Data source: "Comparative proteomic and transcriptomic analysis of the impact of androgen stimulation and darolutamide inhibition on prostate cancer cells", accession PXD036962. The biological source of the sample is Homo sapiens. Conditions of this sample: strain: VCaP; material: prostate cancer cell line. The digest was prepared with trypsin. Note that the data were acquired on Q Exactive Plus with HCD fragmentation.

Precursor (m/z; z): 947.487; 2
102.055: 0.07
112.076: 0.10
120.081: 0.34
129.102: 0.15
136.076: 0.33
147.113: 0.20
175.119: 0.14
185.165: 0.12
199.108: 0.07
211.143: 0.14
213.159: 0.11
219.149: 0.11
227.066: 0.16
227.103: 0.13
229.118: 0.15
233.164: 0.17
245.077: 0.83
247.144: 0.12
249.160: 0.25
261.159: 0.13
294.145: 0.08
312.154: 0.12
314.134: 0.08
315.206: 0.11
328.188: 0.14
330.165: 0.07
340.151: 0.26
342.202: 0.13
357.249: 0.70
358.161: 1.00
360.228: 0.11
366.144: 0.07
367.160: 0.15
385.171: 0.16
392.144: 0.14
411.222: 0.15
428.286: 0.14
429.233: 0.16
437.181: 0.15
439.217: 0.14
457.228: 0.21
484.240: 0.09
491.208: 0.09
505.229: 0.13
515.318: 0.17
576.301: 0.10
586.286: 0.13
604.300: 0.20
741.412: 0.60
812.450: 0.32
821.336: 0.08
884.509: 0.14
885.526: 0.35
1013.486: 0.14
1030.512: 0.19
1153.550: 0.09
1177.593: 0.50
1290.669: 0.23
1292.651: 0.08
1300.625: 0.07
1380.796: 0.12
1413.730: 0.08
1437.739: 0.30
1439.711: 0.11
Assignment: EDLVFIFW(diox)APESAPLK (fairly high)
Modified residues: dioxidation on W8
Elemental formula: C91H132N18O26
Bond coverage: 12 of 15
Observed mass: 1892.959 Da
Fragment matches: 102.055 a1, 120.081 imm F, 129.102 y1-H2O, 147.113 y1, 185.165 int LV-CO, 199.108 int PE-CO, 211.143 int PL, 213.159 int LV, 219.149 int VF-CO, 227.066 b2-H2O, 227.103 int PE, 229.118 int DL, 233.164 int FI-CO, 245.077 b2, 247.144 int VF, 261.159 int FI, 314.134 int PES, 328.188 int DLV, 330.165 a3, 340.151 b3-H2O, 357.249 y3, 358.161 b3, 360.228 int LVF, 366.144 int FW(diox), 385.171 int APES, 428.286 y4, 429.233 a4, 437.181 int FW(diox)A, 439.217 b4-H2O, 457.228 b4, 515.318 y5, 576.301 a5, 586.286 b5-H2O, 604.300 b5, 741.412 y7, 812.450 y8, 1013.486 y9-NH3, 1030.512 y9, 1153.550 b9, 1177.593 y10, 1290.669 y11, 1437.739 y12